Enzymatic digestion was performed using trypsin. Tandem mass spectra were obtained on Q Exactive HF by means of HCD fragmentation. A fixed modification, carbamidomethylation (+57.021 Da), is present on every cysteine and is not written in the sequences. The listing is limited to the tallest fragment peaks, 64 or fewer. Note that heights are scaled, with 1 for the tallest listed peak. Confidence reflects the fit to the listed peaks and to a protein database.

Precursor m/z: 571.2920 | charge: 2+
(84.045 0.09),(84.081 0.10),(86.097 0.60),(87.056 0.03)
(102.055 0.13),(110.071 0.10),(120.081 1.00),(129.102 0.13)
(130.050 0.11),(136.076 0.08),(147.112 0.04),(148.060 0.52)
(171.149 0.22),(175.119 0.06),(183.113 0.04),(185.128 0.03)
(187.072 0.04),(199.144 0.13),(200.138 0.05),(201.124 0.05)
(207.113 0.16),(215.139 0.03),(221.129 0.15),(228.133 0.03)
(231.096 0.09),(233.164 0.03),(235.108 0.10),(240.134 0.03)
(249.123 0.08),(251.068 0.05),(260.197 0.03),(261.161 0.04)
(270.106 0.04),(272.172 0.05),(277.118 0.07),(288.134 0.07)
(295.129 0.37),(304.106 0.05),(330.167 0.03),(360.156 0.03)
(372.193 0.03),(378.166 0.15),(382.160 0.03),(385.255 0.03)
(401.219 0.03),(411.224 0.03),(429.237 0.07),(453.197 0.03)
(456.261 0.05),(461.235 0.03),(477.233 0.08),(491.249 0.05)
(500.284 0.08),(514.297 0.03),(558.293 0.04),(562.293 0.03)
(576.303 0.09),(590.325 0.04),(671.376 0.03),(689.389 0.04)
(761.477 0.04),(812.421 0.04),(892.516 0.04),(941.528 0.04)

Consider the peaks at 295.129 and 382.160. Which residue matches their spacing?
Delta = 87.031; match: serine (S) (residue mass 87.032).

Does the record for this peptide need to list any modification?
None to report.

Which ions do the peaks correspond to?
148.060 → y1
295.129 → y2
382.160 → y3
453.197 → y4
199.144 → b2
429.237 → b4
576.303 → b5
689.389 → b6
130.050 → y1-H2O
277.118 → y2-H2O
411.224 → b4-H2O
558.293 → b5-H2O
671.376 → b6-H2O
171.149 → a2
183.113 → int VT-H2O
185.128 → int IA
201.124 → int VT
207.113 → int SF-CO
231.096 → int TE
233.164 → int FI-CO
235.108 → int SF
261.161 → int FI
330.167 → int VTE
360.156 → int TEF-H2O
378.166 → int TEF
461.235 → int EFIA
477.233 → int VTEF
491.249 → int TEFI
84.045 → immonium E-H2O
86.097 → immonium L/I
102.055 → immonium E
120.081 → immonium F

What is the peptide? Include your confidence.
* VVTEFIASFE	confident

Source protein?
ATP synthase subunit alpha (PMEA_00011103, A0AAU9VMV7, Pocillopora meandrina), residues 543 to 552.

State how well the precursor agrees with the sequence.
Calculated m/z 571.2924 implies an error of -0.7 ppm.

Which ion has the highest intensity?
Peak at m/z 120.081, assigned immonium F: the immonium ion of phenylalanine.